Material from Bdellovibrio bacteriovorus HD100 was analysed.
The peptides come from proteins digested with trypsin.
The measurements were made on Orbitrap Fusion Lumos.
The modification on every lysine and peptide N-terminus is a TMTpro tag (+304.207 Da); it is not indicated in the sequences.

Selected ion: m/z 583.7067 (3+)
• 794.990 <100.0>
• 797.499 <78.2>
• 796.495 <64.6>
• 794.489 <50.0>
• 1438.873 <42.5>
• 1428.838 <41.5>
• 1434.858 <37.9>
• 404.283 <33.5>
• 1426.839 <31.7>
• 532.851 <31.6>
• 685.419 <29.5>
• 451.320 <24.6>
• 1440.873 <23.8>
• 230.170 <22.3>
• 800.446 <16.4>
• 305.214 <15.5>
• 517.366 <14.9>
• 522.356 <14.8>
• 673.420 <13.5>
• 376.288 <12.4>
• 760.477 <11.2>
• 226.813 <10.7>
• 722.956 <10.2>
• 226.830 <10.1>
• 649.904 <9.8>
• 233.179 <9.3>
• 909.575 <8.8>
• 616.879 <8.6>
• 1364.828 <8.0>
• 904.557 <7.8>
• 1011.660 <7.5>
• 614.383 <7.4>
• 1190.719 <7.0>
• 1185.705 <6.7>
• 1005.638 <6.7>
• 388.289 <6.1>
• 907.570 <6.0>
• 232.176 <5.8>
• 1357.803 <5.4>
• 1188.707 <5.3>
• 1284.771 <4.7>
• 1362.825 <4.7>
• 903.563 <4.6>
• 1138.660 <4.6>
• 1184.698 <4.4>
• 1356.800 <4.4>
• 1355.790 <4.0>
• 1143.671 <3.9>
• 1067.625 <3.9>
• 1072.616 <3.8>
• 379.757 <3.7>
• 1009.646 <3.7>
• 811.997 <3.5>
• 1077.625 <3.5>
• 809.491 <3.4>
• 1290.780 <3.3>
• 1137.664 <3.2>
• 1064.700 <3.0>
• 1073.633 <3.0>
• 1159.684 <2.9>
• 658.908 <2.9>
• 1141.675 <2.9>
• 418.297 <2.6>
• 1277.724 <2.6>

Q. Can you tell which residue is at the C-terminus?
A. Lysine, symbol K.

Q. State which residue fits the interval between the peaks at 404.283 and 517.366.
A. The interval measures 113.083 and matches leucine or isoleucine (L/I), residue mass 113.084.

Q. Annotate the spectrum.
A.
451.320,y(1) +K
522.356,y(2) +A
685.419,y(3) +Y
800.446,y(4) +D
616.879,y(5)^2 +K
673.420,y(6)^2 +L
404.283,b(1) +V
517.366,b(2) +L
1064.700,b(4) +KD
532.851,b(4)^2
614.383,b(5)^2 +Y
649.904,b(6)^2 +A
376.288,a(1)
305.214,whole tag

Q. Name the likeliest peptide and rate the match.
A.
1) VLKDYAK | 0.99